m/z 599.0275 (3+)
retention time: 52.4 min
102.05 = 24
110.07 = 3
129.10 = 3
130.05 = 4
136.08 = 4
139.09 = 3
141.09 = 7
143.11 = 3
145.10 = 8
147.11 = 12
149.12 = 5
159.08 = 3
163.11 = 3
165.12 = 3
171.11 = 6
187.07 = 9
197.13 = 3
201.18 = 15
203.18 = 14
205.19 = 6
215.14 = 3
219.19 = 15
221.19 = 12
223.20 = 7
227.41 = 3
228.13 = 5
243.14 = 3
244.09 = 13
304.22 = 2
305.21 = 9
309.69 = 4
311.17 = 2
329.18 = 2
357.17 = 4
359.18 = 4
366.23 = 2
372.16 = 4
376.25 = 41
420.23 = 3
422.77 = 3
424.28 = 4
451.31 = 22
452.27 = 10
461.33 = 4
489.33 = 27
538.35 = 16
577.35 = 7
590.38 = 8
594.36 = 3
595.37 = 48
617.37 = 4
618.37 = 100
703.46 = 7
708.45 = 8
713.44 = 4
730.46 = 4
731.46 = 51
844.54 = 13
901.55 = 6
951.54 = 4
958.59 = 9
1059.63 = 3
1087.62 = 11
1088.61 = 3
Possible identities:
* [+304.2054]-AIEILGGELGSK[+304.2054]	0.99
Mods: an iTRAQ 8-plex tag on the N-terminus and an iTRAQ 8-plex tag on K12
Theoretical neutral mass: 1794.0712 Da
Mass error: -5.9 ppm
Matched intensity: 68%
Backbone bonds with an ion: 9 of 11
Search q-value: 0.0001
Measured neutral mass: 1794.061 Da
What each peak is: 102.05: Imm-E, 159.08: int(GE-CO), 171.11: int(LG), 187.07: int(GE), 228.13: int(LGG), 244.09: int(GGE), 305.21: whole tag, 357.17: int(LGGE), 376.25: b1, 451.31: y1, 461.33: a2, 489.33: b2, 538.35: y2, 577.35: y3-H2O, 590.38: a3, 595.37: y3, 618.37: b3, 703.46: a4, 708.45: y4, 713.44: b4-H2O, 731.46: b4, 844.54: b5, 951.54: y7, 1087.62: b8

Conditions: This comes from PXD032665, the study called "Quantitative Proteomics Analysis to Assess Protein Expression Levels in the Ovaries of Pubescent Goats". Source organism: Capra hircus. Experimental condition: strain: Anhui white goat; material: ovary; itraq mix: prepubertal and pubertal ovaries. The digesting enzyme was trypsin. These spectra were measured on Q Exactive HF.